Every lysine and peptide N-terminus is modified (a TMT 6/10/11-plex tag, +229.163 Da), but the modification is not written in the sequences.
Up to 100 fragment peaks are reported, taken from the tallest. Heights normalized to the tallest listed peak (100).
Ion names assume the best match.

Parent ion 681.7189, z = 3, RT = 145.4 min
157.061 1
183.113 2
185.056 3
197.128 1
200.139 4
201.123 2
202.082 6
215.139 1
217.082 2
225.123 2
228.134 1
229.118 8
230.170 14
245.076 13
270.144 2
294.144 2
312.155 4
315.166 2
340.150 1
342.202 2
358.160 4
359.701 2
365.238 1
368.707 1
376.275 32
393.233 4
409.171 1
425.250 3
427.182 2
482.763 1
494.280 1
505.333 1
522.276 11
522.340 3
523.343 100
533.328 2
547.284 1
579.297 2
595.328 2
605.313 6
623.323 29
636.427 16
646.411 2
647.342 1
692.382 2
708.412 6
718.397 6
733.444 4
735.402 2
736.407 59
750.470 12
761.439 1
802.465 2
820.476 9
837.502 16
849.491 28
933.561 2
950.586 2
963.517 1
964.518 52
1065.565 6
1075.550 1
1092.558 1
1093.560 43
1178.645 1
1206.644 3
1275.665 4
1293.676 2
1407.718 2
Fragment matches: 376.28 [y(1) +K] | 523.34 [y(2) +F] | 636.43 [y(3) +I] | 750.47 [y(4) +N] | 837.50 [y(5) +S] | 950.59 [y(6) +L] | 761.44 [y(11)++] | 393.23 [b(1) +Y] | 522.28 [b(2) +E] | 623.32 [b(3) +T] | 736.41 [b(4) +L] | 849.49 [b(5) +L] | 964.52 [b(6) +D] | 1093.56 [b(7) +E] | 1206.64 [b(8) +L] | 1293.68 [b(9) +S] | 1407.72 [b(10) +N] | 505.33 [y(2)-H2O] | 733.44 [y(4)-NH3] | 820.48 [y(5)-NH3] | 933.56 [y(6)-NH3] | 605.31 [b(3)-H2O] | 718.40 [b(4)-H2O] | 1075.55 [b(7)-H2O] | 1275.67 [b(9)-H2O] | 365.24 [a(1)] | 494.28 [a(2)] | 595.33 [a(3)] | 708.41 [a(4)] | 1065.57 [a(7)] | 1178.65 [a(8)] | 183.11 [internal-LS-H2O] | 197.13 [internal-TL-H2O] | 200.14 [internal-NI-CO] | 201.12 [internal-LS] | 202.08 [internal-SN] | 215.14 [internal-TL] | 217.08 [internal-DE-CO] | 228.13 [internal-NI] | 229.12 [internal-LD] | 245.08 [internal-DE] | 315.17 [internal-LSN] | 340.15 [internal-LDE-H2O] | 342.20 [internal-LLD] | 358.16 [internal-LDE] | 230.17 [whole tag]
Candidate sequences:
1. YETLLDELSNIFK (99%)
Modified residues: only the fixed ones
Formula: C89[13C]8H153N17[15N]2O28
Theoretical neutral mass: 2042.1342 Da
Intensity explained: 92%
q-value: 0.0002
Order taken from the database: none

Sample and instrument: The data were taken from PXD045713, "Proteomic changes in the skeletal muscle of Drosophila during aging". The specimen is from Drosophila melanogaster. Sample conditions: run type: fraction series; strain: w1118; material: thorax (skeletal muscle), male; mixed conditions: age 1 week and 8 weeks; fraction: 8. Digest: trypsin. Note that the data were acquired on Orbitrap Fusion with HCD fragmentation.